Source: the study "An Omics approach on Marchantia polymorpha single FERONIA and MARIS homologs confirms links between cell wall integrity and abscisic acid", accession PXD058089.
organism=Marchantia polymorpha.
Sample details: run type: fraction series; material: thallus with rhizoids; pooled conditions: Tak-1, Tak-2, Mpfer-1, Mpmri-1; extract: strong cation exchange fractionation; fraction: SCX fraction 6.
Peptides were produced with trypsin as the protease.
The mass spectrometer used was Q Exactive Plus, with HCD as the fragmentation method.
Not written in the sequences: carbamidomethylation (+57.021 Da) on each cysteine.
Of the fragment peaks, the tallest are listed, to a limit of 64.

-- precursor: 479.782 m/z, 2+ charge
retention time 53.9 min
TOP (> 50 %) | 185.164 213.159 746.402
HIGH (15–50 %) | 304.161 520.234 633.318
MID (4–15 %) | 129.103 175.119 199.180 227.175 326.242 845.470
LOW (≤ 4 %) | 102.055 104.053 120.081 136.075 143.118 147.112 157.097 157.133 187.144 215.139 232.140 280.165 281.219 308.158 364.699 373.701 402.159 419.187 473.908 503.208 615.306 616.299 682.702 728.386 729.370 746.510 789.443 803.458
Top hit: IVILTDER (99%)
PTMs: none
Chemical formula: C42H75N11O14
Calculated monoisotopic mass: 957.5495 Da
Backbone bonds with an ion: 7 of 7
From protein: Uncharacterized protein (AXG93_903s1110, A0A176VZB9)
Organism: Marchantia polymorpha
Precursor neutral mass: 957.549 Da
Residues the ladder does not order: none
Fragment matches:
746.40 → y6
185.16 → a2
213.16 → b2
304.16 → y2
633.32 → y5
520.23 → y4
845.47 → y7
175.12 → y1
199.18 → internal-IL-CO
326.24 → b3
227.18 → internal-IL
419.19 → y3
728.39 → y6-H2O
729.37 → y6-NH3
364.70 → y6-H2O++
615.31 → y5-H2O
503.21 → y4-NH3
215.14 → internal-LT
402.16 → y3-NH3
102.06 → E immonium
308.16 → y5-H2O++
373.70 → y6++
187.14 → internal-LT-CO